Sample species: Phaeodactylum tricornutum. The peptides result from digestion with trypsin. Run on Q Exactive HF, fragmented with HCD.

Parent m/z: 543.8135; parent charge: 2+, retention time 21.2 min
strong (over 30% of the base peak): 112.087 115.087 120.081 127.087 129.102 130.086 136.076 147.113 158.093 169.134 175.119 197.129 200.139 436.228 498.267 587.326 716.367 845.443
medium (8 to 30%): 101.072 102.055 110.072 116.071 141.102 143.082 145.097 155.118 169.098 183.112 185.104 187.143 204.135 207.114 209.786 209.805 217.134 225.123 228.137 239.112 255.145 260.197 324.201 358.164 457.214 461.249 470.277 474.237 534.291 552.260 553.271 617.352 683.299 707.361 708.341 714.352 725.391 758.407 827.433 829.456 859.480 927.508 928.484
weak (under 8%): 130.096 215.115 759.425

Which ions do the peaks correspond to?
147.113,y1 +K
260.197,y2 +L
617.352,y5 +DEL
859.480,y7 +NK
228.137,b2 +NL
470.277,b4 +NK
714.352,b6 +DE
827.433,b7 +L
129.102,y1-18
130.086,y1-17
200.139,a2
358.164,int(DEL)
102.055,imm E

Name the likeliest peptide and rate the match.
NLNKDELLK
ID confidence: 98%

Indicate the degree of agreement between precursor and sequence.
The deviation from the calculated m/z of 543.8113 is +4.0 ppm.

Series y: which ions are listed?
y1, y2, y5 and y7.

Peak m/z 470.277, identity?
Peak m/z 470.277 -> b4: the first 4 residues (NLNK), charge 1+.

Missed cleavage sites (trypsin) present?
The count is 1, after K4.